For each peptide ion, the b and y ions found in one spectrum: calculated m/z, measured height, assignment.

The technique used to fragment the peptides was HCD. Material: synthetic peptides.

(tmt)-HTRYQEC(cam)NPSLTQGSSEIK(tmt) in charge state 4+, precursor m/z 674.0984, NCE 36
- 376.276/833 <y1+>
- 440.210/28 <b8+++>
- 458.254/28 <b5++>
- 489.360/694 <y2+>
- 501.572/55 <b10+++>
- 522.775/83 <b6++>
- 572.949/83 <b12+++>
- 602.790/111 <b7++>
- 618.402/278 <y3+>
- 634.642/83 <b14+++>
- 659.812/999 <b8++>
- 705.434/278 <y4+>
- 708.338/111 <b9++>
- 751.854/805 <b10++>
- 792.466/139 <y5+>
- 808.396/361 <b11++>
- 849.488/278 <y6+>
- 858.920/139 <b12++>
- 922.949/83 <b13++>
- 951.460/83 <b14++>
- 1318.616/83 <b8+>

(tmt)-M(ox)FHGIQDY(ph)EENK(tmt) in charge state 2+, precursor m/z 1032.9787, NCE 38
- 376.276/999 <y1+>
- 377.206/380 <b1+>
- 490.319/649 <y2+>
- 524.274/230 <b2+>
- 619.361/480 <y3+>
- 661.333/290 <b3+>
- 718.354/150 <b4+>
- 748.404/200 <y4+>
- 771.345/130 <y10++>
- 844.880/150 <y11++>
- 991.434/420 <y5+>
- 1106.460/250 <y6+>
- 1347.603/100 <y8+>
- 1404.625/470 <y9+>
- 1541.683/150 <y10+>

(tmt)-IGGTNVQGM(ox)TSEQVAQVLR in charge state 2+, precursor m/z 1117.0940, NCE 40
- 175.119/619 <y1+>
- 288.203/110 <y2+>
- 343.254/669 <b1+>
- 387.271/80 <y3+>
- 400.276/400 <b2+>
- 457.297/210 <b3+>
- 515.330/160 <y4+>
- 558.345/320 <b4+>
- 586.367/230 <y5+>
- 672.388/999 <b5+>
- 685.436/140 <y6+>
- 771.456/569 <b6+>
- 813.494/290 <y7+>
- 899.515/440 <b7+>
- 942.537/190 <y8+>
- 956.536/160 <b8+>
- 1029.569/809 <y9+>
- 1130.616/320 <y10+>

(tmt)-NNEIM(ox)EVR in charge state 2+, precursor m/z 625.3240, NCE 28
- 175.119/240 <y1+>
- 274.187/999 <y2+>
- 344.213/70 <b1+>
- 403.230/20 <y3+>
- 458.256/20 <b2+>
- 587.299/140 <b3+>
- 663.349/80 <y5+>
- 700.383/70 <b4+>
- 792.392/10 <y6+>
- 847.418/30 <b5+>
- 906.435/20 <y7+>
- 976.461/210 <b6+>
- 1075.529/50 <b7+>

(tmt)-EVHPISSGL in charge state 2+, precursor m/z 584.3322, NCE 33
- 132.102/40 <y1+>
- 189.123/60 <y2+>
- 276.155/20 <y3+>
- 346.700/200 <b4++>
- 359.213/50 <b1+>
- 363.187/60 <y4+>
- 403.242/350 <b5++>
- 446.758/260 <b6++>
- 458.281/190 <b2+>
- 476.271/50 <y5+>
- 490.274/70 <b7++>
- 518.785/130 <b8++>
- 573.324/230 <y6+>
- 595.340/999 <b3+>
- 692.393/20 <b4+>
- 805.477/60 <b5+>

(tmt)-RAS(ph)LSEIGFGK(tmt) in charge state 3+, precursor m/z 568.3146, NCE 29
- 229.158/10 <b2++>
- 290.686/70 <y3++>
- 312.657/140 <b3++>
- 369.199/20 <b4++>
- 375.739/30 <y5++>
- 376.276/170 <y1+>
- 386.271/30 <b1+>
- 412.715/100 <b5++>
- 433.297/539 <y2+>
- 477.236/569 <b6++>
- 533.778/569 <b7++>
- 580.366/350 <y3+>
- 635.823/160 <b9++>
- 637.387/999 <y4+>
- 664.334/20 <b10++>
- 737.391/10 <b4+>
- 750.471/310 <y5+>
- 879.514/120 <y6+>
- 953.465/20 <b6+>
- 966.546/100 <y7+>
- 1079.630/30 <y8+>

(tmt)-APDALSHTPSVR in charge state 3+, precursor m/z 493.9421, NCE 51
- 175.119/250 <y1+>
- 274.187/40 <y2+>
- 301.207/490 <b1+>
- 361.219/40 <y3+>
- 398.260/20 <b2+>
- 458.272/240 <y4+>
- 513.287/999 <b3+>
- 559.320/60 <y5+>
- 584.324/300 <b4+>
- 696.379/20 <y6+>
- 697.408/80 <b5+>
- 783.411/20 <y7+>
- 784.440/40 <b6+>

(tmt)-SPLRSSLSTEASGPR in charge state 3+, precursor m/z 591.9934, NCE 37
- 175.119/500 <y1+>
- 317.202/333 <b1+>
- 342.224/333 <b4++>
- 416.225/166 <y4+>
- 429.256/166 <b6++>
- 487.262/666 <y5+>
- 527.339/333 <b3+>
- 579.838/166 <b9++>
- 616.305/333 <y6+>
- 644.359/999 <b10++>
- 679.878/500 <b11++>
- 717.353/333 <y7+>
- 723.393/500 <b12++>
- 729.389/500 <y14++>
- 751.904/500 <b13++>
- 800.431/333 <b14++>
- 804.385/833 <y8+>
- 917.469/166 <y9+>
- 1004.501/166 <y10+>
- 1091.533/500 <y11+>

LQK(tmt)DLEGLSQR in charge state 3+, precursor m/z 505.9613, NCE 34
- 175.119/500 <y1+>
- 242.150/210 <b2+>
- 300.208/131 <b3++>
- 303.178/53 <y2+>
- 357.721/289 <b4++>
- 390.210/184 <y3+>
- 459.238/184 <y8++>
- 478.784/105 <b6++>
- 503.294/105 <y4+>
- 507.295/79 <b7++>
- 560.315/999 <y5+>
- 599.408/53 <b3+>
- 637.867/894 <y9++>
- 689.358/920 <y6+>
- 701.896/210 <y10++>
- 714.435/210 <b4+>
- 802.442/184 <y7+>
- 917.469/158 <y8+>

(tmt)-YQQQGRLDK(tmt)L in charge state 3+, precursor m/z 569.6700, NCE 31
- 393.234/280 <b1+>
- 437.290/30 <y5++>
- 489.360/799 <y2+>
- 495.770/420 <b6++>
- 521.292/310 <b2+>
- 529.830/70 <y7++>
- 552.312/70 <b7++>
- 593.859/90 <y8++>
- 604.387/410 <y3+>
- 609.825/999 <b8++>
- 649.351/280 <b3+>
- 657.888/160 <y9++>
- 717.471/320 <y4+>
- 834.431/60 <b5+>

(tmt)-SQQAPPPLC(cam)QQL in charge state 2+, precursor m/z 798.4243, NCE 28
- 260.160/70 <y2+>
- 388.219/40 <y3+>
- 548.250/50 <y4+>
- 573.319/120 <b3+>
- 644.357/999 <b4+>
- 741.409/130 <b5+>
- 758.387/40 <y6+>
- 855.439/90 <y7+>
- 952.492/450 <y8+>
- 1023.529/20 <y9+>
- 1048.599/220 <b8+>
- 1208.630/130 <b9+>
- 1336.688/70 <b10+>

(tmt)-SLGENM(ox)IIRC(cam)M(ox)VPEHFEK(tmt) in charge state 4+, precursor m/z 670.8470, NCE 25
- 395.226/500 <y4++>
- 505.318/500 <y2+>
- 652.387/999 <y3+>
- 677.000/999 <b15+++>
- 833.420/500 <b12++>
- 946.468/500 <b14++>

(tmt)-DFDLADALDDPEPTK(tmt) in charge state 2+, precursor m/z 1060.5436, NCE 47
- 345.197/649 <b1+>
- 376.276/370 <y1+>
- 477.323/110 <y2+>
- 492.266/140 <b2+>
- 574.376/370 <y3+>
- 607.292/999 <b3+>
- 703.419/20 <y4+>
- 720.377/120 <b4+>
- 791.414/70 <b5+>
- 800.472/60 <y5+>
- 906.441/230 <b6+>
- 977.478/30 <b7+>